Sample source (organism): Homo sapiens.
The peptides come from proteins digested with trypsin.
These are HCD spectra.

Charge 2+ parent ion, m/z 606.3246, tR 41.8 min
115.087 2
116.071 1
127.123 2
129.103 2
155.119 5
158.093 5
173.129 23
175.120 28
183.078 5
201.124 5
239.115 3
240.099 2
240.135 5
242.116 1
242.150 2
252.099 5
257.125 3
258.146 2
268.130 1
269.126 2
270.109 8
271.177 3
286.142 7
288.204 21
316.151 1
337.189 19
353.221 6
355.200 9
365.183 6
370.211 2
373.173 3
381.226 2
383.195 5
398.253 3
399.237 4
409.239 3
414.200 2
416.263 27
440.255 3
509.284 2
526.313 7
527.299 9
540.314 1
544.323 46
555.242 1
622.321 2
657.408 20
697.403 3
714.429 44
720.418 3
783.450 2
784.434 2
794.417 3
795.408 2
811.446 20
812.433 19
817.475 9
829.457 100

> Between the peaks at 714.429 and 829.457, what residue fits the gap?
Between the peaks lies a gap of 115.028, matching aspartate (D), for which the residue mass is 115.027.

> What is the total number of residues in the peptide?
11 residues in total.

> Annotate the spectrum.
175.120  y(1) +R
288.204  y(2) +L
416.263  y(3) +Q
544.323  y(4) +Q
657.408  y(5) +L
714.429  y(6) +G
829.457  y(7) +D
183.078  b(2) +[-17.0265]-QA
270.109  b(3) +S
383.195  b(4) +L
555.242  b(6) +DG
158.093  y(1)-NH3
271.177  y(2)-NH3
398.253  y(3)-H2O
399.237  y(3)-NH3
526.313  y(4)-H2O
527.299  y(4)-NH3
697.403  y(6)-NH3
811.446  y(7)-H2O
812.433  y(7)-NH3
252.099  b(3)-H2O
365.183  b(4)-H2O
242.116  a(3)
355.200  a(4)
173.129  int(SL-CO)
201.124  int(SL)
242.150  int(LQ)
257.125  int(QQ)
286.142  int(LDG)
316.151  int(SLD)
370.211  int(LQQ)
373.173  int(SLDG)
414.200  int(DGLQ)

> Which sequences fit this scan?
[-17.0265]-QASLDGLQQLR
Probability correct: 99%

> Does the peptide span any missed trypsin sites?
No.

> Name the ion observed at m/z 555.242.
You are looking at b(6) at m/z 555.242, which corresponds to the first 6 residues (QASLDG), charge 1+.